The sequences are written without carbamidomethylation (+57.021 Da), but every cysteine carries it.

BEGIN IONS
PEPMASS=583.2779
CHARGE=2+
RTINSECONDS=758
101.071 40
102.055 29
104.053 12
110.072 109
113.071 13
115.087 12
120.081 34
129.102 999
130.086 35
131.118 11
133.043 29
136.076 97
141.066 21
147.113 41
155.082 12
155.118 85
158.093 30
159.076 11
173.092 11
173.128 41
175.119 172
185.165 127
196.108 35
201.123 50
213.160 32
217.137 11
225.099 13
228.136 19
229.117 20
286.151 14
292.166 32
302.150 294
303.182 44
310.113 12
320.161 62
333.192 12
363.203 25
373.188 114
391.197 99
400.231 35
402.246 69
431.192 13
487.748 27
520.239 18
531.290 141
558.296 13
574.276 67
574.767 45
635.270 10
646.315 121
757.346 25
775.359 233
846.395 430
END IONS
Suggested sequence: (fo)-YKAEDEVQR
Estimated probability: 0.90
Matched intensity: 56%; Observed mass: 1164.541 Da; Order not fixed by the main ion series: V7-Q8
Fragment assignments: imm Q 101.071 | imm E 102.055 | imm Y 136.076 | y1-NH3+ 158.093 | y1+ 175.119 | int(EV-CO) 201.123 | int(VQ) 228.136 | int(EV) 229.117 | y2-NH3+ 286.151 | a2+ 292.166 | b2-H2O+ 302.150 | b2+ 320.161 | a3+ 363.203 | b3-H2O+ 373.188 | b3+ 391.197 | y3+ 402.246 | y8++ 487.748 | b4+ 520.239 | y4+ 531.290 | prec-H2O++ 574.276 | prec-NH3++ 574.767 | b5+ 635.270 | y5+ 646.315 | y6-H2O+ 757.346 | y6+ 775.359 | y7+ 846.395

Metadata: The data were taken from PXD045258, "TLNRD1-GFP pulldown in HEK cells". Taxon: Homo sapiens. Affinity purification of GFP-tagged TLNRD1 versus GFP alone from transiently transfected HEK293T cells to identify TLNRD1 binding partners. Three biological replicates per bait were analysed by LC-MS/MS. The sample: strain: HEK293T; material: cell lysate; genotype: transient expression of GFP-TLNRD1; treatment: GFP-TLNRD1 bait; medium: DMEM with 10% fetal bovine serum; extract: GFP-Trap pulldown. The protease here was trypsin. The instrument was Orbitrap Fusion Lumos, and the fragmentation method was HCD.